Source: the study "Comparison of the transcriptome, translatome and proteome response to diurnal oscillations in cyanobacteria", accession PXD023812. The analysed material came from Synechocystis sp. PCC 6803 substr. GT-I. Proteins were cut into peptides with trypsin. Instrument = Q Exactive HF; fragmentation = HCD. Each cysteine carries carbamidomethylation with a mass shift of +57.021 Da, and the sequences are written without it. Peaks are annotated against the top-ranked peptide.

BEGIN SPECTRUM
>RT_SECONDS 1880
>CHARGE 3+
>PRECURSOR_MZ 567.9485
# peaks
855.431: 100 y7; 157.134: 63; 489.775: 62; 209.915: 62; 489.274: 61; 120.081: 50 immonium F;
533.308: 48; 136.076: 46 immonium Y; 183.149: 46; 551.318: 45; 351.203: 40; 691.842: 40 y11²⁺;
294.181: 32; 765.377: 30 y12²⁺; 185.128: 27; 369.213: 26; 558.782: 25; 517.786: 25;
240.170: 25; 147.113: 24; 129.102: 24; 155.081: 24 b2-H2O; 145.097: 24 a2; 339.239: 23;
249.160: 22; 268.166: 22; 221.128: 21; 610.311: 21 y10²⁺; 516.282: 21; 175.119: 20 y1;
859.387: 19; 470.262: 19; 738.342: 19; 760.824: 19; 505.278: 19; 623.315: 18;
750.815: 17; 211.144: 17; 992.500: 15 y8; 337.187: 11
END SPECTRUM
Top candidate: ATFYNLHPETPQQR, very likely
PTMs: none; Theoretical neutral mass: 1700.8271 Da; Precursor mass error: -2.0 ppm; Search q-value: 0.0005; Protein: Sll0216 protein (sll0216, P72724); Location: 2-15; Species: Synechocystis sp.; Observed mass: 1700.824 Da; Residues the ladder does not order: A1-T2, N5-L6, P8-Q13